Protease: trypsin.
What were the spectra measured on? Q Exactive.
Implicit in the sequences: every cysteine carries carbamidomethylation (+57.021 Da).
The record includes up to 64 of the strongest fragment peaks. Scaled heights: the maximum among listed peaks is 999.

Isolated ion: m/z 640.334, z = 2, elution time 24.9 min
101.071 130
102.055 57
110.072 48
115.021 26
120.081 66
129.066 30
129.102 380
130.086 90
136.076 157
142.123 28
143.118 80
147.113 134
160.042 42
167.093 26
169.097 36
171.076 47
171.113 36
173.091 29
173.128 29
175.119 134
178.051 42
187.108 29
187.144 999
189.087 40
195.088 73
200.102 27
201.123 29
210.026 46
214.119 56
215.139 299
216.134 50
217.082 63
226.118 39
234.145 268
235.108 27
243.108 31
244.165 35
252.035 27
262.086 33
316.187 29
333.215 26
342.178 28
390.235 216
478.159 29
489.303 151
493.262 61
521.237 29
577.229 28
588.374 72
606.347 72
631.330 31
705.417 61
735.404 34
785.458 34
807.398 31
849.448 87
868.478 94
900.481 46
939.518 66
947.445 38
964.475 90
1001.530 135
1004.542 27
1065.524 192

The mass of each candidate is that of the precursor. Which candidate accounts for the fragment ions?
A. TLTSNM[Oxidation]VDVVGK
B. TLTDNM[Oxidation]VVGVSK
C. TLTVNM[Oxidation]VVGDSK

TLTDNM[Oxidation]VVGVSK, candidate B.

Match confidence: high
Labelled peaks:
147.113 → y_1
234.145 → y_2
333.215 → y_3
390.235 → y_4
489.303 → y_5
588.374 → y_6
735.404 → y_7
849.448 → y_8
964.475 → y_9
1065.524 → y_10
215.139 → b_2
316.187 → b_3
947.445 → b_9
129.102 → y_1-H2O
130.086 → y_1-NH3
216.134 → y_2-H2O
900.481 → y_9-CH4SO
1001.530 → y_10-CH4SO
187.144 → a_2
631.330 → precursor-H2O++
169.097 → int(VS-H2O)
187.108 → int(VS)
189.087 → int(TD-CO)
217.082 → int(TD)
262.086 → int(NM[Oxidation])
478.159 → int(TDNM[Oxidation])
Likely interfering peptide: VNQAYVIGTSTK/2 at m/z 640.85, with b_2 214.119, b_3 342.178, y_5 493.262, y_6 606.347, y_7 705.417, y_8 868.478, y_9 939.518